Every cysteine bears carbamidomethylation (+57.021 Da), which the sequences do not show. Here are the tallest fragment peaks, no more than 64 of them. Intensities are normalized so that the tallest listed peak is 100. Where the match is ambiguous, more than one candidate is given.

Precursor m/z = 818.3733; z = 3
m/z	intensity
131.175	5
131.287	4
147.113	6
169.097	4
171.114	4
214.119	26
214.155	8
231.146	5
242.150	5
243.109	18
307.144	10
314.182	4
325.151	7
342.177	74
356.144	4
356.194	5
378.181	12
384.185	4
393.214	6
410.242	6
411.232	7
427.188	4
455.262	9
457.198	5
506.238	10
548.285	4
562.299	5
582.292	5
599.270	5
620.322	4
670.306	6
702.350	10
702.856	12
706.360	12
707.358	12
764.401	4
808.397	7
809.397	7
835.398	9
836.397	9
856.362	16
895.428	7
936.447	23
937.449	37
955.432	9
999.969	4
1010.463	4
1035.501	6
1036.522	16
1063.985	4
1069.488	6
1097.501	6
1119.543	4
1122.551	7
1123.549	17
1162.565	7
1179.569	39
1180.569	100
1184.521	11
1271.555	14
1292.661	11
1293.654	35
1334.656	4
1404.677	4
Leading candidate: TPEEAAAGEVNLSSSDSPYHYTK - 0.99
Formula: C105H157N27O41
Monoisotopic mass: 2452.1030 Da
Mass error: -2.0 ppm
Matched intensity: 17%
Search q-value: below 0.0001
From protein: Cytosolic phospholipase A2 beta (PLA2G4B, P0C869)
Taxon: Homo sapiens
Stretches of unproven order: T1-E4, G8-E9, P18-Y19, Y21-T22
Explained peaks: 147.113 [y1], 171.114 [a2], 393.214 [y3-H2O], 411.232 [y3], 457.198 [b4], 548.285 [y4], 599.270 [b6], 670.306 [b7], 808.397 [y6], 809.397 [y6 M+1], 856.362 [b9], 895.428 [y7], 955.432 [b10], 1010.463 [y8], 1069.488 [b11], 1097.501 [y9], 1184.521 [y10], 1271.555 [y11]
Likely also present: VNQIGSVTESIQACK [z=2] - 214.119 [b2], 307.144 [y2], 342.177 [b3], 378.181 [y3], 455.262 [b4], 506.238 [y4], 706.360 [y6], 835.398 [y7], 936.447 [y8], 1122.551 [y10], 1179.569 [y11], 1292.661 [y12]

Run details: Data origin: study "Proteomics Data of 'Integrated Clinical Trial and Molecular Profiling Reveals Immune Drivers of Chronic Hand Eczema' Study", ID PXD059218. Taxonomy: Homo sapiens. Conditions of this sample: material: skin. Proteins were digested with trypsin. Instrument used: Orbitrap Exploris 480. Fragmentation used: HCD.